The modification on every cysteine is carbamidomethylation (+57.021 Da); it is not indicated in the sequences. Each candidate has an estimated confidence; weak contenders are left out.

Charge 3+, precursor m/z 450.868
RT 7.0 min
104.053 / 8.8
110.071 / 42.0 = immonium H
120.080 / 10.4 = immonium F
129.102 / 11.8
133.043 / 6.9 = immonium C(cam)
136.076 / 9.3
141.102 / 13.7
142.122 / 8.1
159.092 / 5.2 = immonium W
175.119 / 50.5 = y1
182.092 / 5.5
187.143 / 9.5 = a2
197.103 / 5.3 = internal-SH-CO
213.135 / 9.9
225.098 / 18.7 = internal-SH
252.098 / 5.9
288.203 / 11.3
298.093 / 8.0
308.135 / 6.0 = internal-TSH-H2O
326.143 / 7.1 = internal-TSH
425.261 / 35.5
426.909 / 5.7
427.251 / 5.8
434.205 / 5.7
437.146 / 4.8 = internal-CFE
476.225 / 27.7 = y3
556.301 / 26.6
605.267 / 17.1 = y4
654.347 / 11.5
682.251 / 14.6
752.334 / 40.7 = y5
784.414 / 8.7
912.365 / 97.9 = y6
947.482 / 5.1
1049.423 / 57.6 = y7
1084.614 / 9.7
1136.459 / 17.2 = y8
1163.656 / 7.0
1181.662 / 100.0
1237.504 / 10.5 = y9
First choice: LTSHCFEWDR
Probability correct: 99%
Modifications: only the fixed ones
Elemental formula: C59H83N17O18S
Matched intensity: 57%
Residues whose order the peaks leave open: W8-D9

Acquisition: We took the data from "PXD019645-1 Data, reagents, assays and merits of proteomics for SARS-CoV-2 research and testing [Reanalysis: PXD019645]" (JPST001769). Cell line proteomes, likely fractionated for deep coverage and in part stable isotope labelled; LC-MS/MS on Orbitrap Fusion Lumos; reprocessed with MaxQuant. Protein cleavage by trypsin. The instrument used was Orbitrap Fusion Lumos.